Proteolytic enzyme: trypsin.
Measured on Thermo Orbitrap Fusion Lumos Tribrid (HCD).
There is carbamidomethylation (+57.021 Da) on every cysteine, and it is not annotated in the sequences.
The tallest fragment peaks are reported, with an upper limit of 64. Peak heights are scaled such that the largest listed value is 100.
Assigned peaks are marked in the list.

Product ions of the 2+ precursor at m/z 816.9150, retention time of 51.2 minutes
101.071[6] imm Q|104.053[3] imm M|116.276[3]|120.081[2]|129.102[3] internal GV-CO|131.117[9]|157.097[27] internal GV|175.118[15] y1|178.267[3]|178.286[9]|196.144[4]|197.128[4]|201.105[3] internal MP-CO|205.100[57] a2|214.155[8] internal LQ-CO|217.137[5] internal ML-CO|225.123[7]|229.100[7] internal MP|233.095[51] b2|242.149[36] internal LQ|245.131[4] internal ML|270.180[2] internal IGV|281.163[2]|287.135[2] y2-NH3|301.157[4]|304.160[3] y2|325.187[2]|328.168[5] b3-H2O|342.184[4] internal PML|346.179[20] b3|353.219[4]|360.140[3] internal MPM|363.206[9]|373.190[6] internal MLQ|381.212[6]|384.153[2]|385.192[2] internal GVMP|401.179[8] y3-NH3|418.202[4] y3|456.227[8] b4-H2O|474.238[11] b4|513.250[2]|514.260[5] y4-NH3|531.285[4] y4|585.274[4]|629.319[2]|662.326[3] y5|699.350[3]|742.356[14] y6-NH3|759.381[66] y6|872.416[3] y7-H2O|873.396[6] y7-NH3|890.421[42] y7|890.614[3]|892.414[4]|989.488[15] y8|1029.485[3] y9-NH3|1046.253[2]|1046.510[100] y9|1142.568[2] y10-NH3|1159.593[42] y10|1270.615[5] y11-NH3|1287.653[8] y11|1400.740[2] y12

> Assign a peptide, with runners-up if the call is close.
TMLQIGVMPMLNER
How sure: 99%
Runners-up: n/a

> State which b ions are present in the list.
b2, b3 and b4.